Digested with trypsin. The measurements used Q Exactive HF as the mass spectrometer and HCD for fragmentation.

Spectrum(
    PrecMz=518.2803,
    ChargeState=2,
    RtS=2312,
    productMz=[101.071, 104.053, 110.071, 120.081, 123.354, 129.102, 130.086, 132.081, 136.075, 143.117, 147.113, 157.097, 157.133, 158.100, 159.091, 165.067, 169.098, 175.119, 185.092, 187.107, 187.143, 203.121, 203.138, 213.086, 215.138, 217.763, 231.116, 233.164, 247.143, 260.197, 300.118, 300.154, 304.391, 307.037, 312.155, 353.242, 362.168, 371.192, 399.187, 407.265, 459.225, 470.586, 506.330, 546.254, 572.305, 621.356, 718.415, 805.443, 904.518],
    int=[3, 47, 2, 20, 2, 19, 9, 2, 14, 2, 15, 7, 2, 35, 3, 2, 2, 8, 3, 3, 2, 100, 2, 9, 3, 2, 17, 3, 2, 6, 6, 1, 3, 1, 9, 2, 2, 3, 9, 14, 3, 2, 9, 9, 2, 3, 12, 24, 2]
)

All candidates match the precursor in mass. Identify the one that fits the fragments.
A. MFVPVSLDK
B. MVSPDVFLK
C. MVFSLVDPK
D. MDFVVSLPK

Answer: B

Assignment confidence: firm
Peak annotations:
147.113,y1
260.197,y2
407.265,y3
506.330,y4
621.356,y5
718.415,y6
805.443,y7
904.518,y8
231.116,b2
129.102,y1-H2O
130.086,y1-NH3
203.121,a2
157.097,internal SP-CO
169.098,internal VS-H2O
185.092,internal SP
187.107,internal VS
213.086,internal PD
247.143,internal VF
300.118,internal SPD
312.155,internal PDV
362.168,internal DVF
399.187,internal VSPD
459.225,internal PDVF
572.305,internal PDVFL
104.053,M immonium
120.081,F immonium